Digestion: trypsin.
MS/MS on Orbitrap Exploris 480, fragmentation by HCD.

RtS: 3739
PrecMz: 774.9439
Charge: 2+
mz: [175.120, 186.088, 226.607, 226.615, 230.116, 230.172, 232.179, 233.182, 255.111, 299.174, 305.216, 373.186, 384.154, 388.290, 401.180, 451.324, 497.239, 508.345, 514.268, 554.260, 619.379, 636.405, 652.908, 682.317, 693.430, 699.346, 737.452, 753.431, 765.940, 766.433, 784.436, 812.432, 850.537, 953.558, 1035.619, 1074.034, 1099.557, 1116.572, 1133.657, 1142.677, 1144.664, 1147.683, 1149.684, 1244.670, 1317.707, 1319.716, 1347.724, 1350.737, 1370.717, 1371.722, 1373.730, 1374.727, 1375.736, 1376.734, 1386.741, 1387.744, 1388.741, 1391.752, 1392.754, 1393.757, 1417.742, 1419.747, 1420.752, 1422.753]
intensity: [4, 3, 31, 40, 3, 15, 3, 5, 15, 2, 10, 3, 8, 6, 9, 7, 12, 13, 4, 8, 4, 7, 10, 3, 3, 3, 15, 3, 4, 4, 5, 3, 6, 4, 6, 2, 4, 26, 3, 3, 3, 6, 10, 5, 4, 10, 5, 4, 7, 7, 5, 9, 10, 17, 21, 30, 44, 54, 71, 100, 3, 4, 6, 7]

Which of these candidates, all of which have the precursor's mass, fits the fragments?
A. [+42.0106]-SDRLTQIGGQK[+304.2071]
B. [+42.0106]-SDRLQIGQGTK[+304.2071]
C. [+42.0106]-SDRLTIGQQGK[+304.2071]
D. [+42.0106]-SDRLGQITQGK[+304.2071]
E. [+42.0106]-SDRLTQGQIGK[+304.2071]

Option D.

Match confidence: 99%
Assigned peaks: 305.216: tag ion; 373.186: a3; 384.154: b3-NH3; 401.180: b3; 451.324: y1; 497.239: b4-NH3; 508.345: y2; 514.268: b4; 554.260: b5-NH3; 619.379: y3-NH3; 636.405: y3; 652.908: y9^2; 682.317: b6-NH3; 699.346: b6; 737.452: y4; 765.940: precursor-H2O^2; 766.433: precursor-NH3^2; 784.436: a7; 812.432: b7; 850.537: y5; 1035.619: y7